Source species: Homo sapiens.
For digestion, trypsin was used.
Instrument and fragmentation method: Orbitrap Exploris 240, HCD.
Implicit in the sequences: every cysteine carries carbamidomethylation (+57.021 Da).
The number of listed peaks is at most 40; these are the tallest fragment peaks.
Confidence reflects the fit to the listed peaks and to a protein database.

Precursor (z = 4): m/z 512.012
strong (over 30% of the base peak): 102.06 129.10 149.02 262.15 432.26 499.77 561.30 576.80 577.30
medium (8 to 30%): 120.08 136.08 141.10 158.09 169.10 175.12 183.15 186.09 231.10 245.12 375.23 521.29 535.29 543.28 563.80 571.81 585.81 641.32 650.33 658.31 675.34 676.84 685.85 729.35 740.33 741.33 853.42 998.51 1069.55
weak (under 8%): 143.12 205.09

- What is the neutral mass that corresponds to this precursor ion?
  From (m/z − 1.00728) × 4 we get 2044.019 Da.

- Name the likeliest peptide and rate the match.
  KLQRELDDATEANEGLSR (confidence 99%)

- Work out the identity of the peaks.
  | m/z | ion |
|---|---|
| 175.12 | y1 |
| 262.15 | y2 |
| 375.23 | y3 |
| 432.26 | y4 |
| 561.30 | y5 |
| 675.34 | y6 |
| 499.77 | b8^2 |
| 1069.55 | b9 |
| 535.29 | b9^2 |
| 585.81 | b10^2 |
| 650.33 | b11^2 |
| 685.85 | b12^2 |
| 158.09 | y1-NH3 |
| 245.12 | y2-NH3 |
| 543.28 | y5-H2O |
| 658.31 | y6-NH3 |
| 729.35 | y7-NH3 |
| 576.80 | b10-H2O^2 |
| 641.32 | b11-H2O^2 |
| 676.84 | b12-H2O^2 |
| 186.09 | int. AN |
| 231.10 | int. TE |
| 102.06 | imm(E) |
| 577.30 | b10-H2O^2+i |

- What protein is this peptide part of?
  Myosin-10 (MYH10, P35580), residues 1902 to 1919.

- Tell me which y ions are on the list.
  y1, y2, y3, y4, y5 and y6.

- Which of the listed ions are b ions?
  b8, b9, b10, b11 and b12.

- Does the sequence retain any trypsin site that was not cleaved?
  Missed cleavage count: 2; located after K1 and R4.